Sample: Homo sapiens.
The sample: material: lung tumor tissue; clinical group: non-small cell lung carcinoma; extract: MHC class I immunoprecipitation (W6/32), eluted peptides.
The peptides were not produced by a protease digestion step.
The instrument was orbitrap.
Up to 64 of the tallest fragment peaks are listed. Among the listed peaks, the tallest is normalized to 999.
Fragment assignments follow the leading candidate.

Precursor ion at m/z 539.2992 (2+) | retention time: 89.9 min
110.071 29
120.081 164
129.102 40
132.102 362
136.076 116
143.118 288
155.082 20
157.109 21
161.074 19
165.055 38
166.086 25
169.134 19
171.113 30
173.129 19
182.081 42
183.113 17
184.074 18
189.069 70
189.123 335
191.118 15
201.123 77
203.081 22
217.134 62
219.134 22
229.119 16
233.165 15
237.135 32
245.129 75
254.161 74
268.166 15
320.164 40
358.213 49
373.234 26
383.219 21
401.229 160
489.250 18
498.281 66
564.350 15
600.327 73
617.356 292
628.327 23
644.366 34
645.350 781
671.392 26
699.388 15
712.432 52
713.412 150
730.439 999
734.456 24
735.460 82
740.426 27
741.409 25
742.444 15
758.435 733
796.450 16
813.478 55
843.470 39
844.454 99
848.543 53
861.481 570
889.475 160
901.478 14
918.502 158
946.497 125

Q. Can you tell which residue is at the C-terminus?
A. L/I (leucine or isoleucine).

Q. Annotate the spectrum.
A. 132.102: y1; 189.123: y2; 320.164: y3; 254.161: b2; 401.229: b3; 498.281: b4; 645.350: b5; 758.435: b6; 889.475: b7; 946.497: b8; 171.113: y2-H2O; 237.135: b2-NH3; 383.219: b3-H2O; 628.327: b5-NH3; 740.426: b6-H2O; 741.409: b6-NH3; 373.234: a3; 617.356: a5; 730.439: a6; 861.481: a7; 918.502: a8; 161.074: internal MG-CO; 189.069: internal MG; 217.134: internal PF-CO; 245.129: internal PF; 358.213: internal PFL; 489.250: internal PFPF; 120.081: immonium F

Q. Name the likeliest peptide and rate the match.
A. RPFPFLMGL [99%]

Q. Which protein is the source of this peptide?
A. Nuclear body protein SP140 (SP140, Q13342), residues 59 to 67.